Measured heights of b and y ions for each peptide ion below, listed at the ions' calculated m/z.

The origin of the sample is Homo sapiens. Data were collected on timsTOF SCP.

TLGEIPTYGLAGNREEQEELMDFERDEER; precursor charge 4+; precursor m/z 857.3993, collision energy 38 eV
215.139, 0.292 b(2)
272.160, 0.364 b(3)
304.162, 0.556 y(2)
401.203, 1.000 b(4)
433.204, 0.298 y(3)
490.725, 0.377 y(7)++
514.287, 0.636 b(5)
548.231, 0.404 y(4)
548.239, 0.132 y(8)++
670.301, 0.324 y(10)++
734.822, 0.583 y(11)++
799.344, 0.126 y(12)++
851.426, 0.245 b(16)++

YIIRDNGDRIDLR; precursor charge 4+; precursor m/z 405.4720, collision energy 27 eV
288.203, 1.000 y(2)
336.711, 0.664 y(5)++
403.230, 0.766 y(3)
422.735, 0.188 y(7)++
474.233, 0.398 b(8)++
479.757, 0.539 y(8)++
516.314, 0.148 y(4)
537.270, 0.508 y(9)++
958.506, 0.148 y(8)

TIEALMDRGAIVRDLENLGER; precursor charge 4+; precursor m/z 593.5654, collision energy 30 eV
215.139, 0.476 b(2)
344.182, 0.631 b(3)
551.286, 0.571 y(9)++
588.310, 0.155 y(5)
600.820, 1.000 y(10)++
657.362, 0.560 y(11)++
721.392, 0.857 y(13)++
830.437, 0.631 y(7)

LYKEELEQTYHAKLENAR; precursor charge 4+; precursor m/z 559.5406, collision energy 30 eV
246.156, 0.140 y(2)
277.155, 0.205 b(2)
301.666, 0.240 y(5)++
332.171, 0.105 b(5)++
360.199, 0.694 y(3)
365.714, 0.177 y(6)++
388.713, 0.231 b(6)++
401.233, 0.164 y(7)++
405.250, 0.153 b(3)
469.762, 0.572 y(8)++
489.242, 0.308 y(4)
517.264, 0.083 b(8)++
534.292, 0.221 b(4)
551.294, 0.266 y(9)++
601.817, 0.262 y(10)++
602.326, 1.000 y(5)
649.319, 0.231 b(10)++
663.335, 0.319 b(5)
665.847, 0.563 y(11)++
730.368, 0.655 y(12)++
730.421, 0.581 y(6)
753.367, 0.111 b(12)++
776.419, 0.096 b(6)
786.910, 0.223 y(13)++
801.458, 0.535 y(7)
817.415, 0.122 b(13)++
851.431, 0.194 y(14)++
873.957, 0.068 b(14)++
905.461, 0.039 b(7)
915.953, 0.186 y(15)++
938.517, 0.199 y(8)
1101.580, 0.041 y(9)
1202.628, 0.087 y(10)